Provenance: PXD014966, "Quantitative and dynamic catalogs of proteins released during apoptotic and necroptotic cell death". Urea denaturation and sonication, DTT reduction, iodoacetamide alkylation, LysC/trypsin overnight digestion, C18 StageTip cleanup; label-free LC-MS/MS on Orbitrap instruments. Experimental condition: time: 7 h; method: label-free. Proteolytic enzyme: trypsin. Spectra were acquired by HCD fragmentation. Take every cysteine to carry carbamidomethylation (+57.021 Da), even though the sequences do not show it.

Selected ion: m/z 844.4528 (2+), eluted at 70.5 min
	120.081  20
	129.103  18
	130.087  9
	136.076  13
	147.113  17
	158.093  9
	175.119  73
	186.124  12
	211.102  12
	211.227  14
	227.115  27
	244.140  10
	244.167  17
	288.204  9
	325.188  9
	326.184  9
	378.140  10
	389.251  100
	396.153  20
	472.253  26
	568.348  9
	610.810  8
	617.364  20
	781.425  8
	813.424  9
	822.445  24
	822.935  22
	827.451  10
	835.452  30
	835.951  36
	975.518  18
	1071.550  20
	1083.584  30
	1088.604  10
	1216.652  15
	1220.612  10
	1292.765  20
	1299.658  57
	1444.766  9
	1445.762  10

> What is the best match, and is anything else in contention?
1) SRVEQLTQELDTLR: high, 99%

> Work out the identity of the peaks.
158.093 → y1-17
175.119 → y1
227.115 → b2-17
244.140 → b2
288.204 → y2
326.184 → b3-17
389.251 → y3
472.253 → b4
617.364 → y5
835.452 → p-18^2
835.951 → p-18^2 13C
975.518 → y8
1071.550 → b9
1088.604 → y9
1216.652 → y10
1299.658 → b11
1444.766 → y12
1445.762 → y12 13C

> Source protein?
CCAAT/enhancer-binding protein epsilon (CEBPE, Q15744), residues 248 to 261.

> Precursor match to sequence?
Theoretical m/z = 844.4523, thus error = +0.6 ppm.

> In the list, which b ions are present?
b2, b4, b9 and b11.

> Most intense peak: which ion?
The m/z 389.251 peak is y3, meaning the last 3 residues (TLR), charge 1+.